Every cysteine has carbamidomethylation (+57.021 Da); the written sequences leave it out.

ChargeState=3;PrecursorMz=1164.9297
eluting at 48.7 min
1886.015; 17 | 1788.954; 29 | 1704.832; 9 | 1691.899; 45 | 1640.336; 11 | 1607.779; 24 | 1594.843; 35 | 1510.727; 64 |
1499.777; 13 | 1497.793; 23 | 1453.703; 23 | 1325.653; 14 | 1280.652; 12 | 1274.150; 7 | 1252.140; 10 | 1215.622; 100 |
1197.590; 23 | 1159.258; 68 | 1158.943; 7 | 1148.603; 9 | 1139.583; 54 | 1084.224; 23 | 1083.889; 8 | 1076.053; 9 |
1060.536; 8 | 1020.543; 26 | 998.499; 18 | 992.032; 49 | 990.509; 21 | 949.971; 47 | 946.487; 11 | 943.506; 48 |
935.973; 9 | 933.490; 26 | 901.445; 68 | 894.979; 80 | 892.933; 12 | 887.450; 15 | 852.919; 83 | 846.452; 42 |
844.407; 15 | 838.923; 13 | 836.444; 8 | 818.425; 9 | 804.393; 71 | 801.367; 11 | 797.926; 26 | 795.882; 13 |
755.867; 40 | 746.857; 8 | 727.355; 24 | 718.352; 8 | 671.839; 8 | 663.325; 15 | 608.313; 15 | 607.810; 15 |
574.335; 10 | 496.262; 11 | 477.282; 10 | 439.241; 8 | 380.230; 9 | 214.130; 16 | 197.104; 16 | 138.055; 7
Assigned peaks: 836.444: y8, 933.490: y9 +P, 990.509: y10 +G, 1215.622: y12 +PQ, 608.313: y12^2, 1497.793: y15 +PGK, 1594.843: y16 +P, 797.926: y16^2, 1691.899: y17 +P, 846.452: y17^2, 1788.954: y18 +P, 894.979: y18^2, 1886.015: y19 +P, 943.506: y19^2, 992.032: y20^2 +P, 1020.543: y21^2 +G, 1148.603: y23^2 +QQ, 1274.150: y26^2 +GGH, 1640.336: y33^2, 214.130: b2 +GR, 439.241: b4 +PQ, 496.262: b5 +G, 818.425: b8 +PPQ, 946.487: b9 +Q, 1060.536: b11 +GG, 1197.590: b12 +H, 1325.653: b13 +Q, 663.325: b13^2, 1453.703: b14 +Q, 727.355: b14^2, 1510.727: b15 +G, 755.867: b15^2, 1607.779: b16 +P, 804.393: b16^2, 1704.832: b17 +P, 852.919: b17^2, 901.445: b18^2 +P, 949.971: b19^2 +P, 998.499: b20^2 +P, 1139.583: b23^2 +PGK, 1252.140: b25^2 +PQ, 1280.652: b26^2 +G, 1076.053: y22-NH3^2, 197.104: b2-NH3, 718.352: b14-H2O^2, 746.857: b15-H2O^2, 795.882: b16-NH3^2, 844.407: b17-NH3^2, 892.933: b18-NH3^2, 1159.258: prec-NH3^3, 380.230: PPGK internal, 477.282: PPPGK internal, 574.335: PPPPGK internal
Proposed peptide: GRPQGPPQQGGHQQGPPPPPPGKPQGPPPQGGRPQ (prob. 99%)
Modifications: none
Precursor error: +0.0 ppm
Bonds covered: 19 of 34
Protein match: Salivary acidic proline-rich phosphoprotein 1/2 (PRH1, P02810)
Residues: 123-157
Protein's organism: Homo sapiens
Measured neutral mass: 3491.767 Da

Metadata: In terms of species, the sample is from Homo sapiens. Acquired with HCD fragmentation.